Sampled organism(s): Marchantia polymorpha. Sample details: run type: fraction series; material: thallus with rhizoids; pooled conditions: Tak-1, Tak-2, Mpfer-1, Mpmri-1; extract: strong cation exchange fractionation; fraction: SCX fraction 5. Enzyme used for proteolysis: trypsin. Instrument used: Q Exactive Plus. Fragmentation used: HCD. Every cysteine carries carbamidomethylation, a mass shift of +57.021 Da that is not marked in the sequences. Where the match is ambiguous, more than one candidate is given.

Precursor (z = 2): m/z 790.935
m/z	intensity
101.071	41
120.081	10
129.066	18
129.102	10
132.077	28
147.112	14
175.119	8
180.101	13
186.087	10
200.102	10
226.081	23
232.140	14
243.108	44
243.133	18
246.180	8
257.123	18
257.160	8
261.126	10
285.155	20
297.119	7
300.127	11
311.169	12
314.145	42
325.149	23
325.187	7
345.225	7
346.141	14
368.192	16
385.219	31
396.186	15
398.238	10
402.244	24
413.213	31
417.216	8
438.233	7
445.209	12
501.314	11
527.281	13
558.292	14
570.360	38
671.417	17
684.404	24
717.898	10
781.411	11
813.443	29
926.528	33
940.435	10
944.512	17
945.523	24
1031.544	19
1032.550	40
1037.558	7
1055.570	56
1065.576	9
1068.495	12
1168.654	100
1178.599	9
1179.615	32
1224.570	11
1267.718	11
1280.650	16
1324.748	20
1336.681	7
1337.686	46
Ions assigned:
y1: 147.112
y2: 246.180
y5: 570.360
y6: 684.404
y7: 813.443
y8: 926.528
y9: 1055.570
y10: 1168.654
y11: 1267.718
y12: 1324.748
b2: 129.066
b3: 257.123
b4: 314.145
b5: 413.213
y1-H2O: 129.102
y9-H2O: 1037.558
y13-H2O++: 717.898
b4-NH3: 297.119
b5-NH3: 396.186
a2: 101.071
a5: 385.219
int(QG): 186.087
int(AQ): 200.102
int(IE): 243.133
int(QGV): 285.155
int(PNL): 325.187
int(QGVI): 398.238
Peptide matches:
#1 GAQGVIEIENPNLVK, 99%
Modifications: none
Molecular formula: C69H117N19O23
Matched intensity: 51%
Source protein: Casein kinase substrate phosphoprotein PP28 domain-containing protein (AXG93_4012s1310, A0A176VJY9)
Taxon: Marchantia polymorpha
Neutral mass: 1579.855 Da
Order not shown by the fragments: G1-A2, P11-L13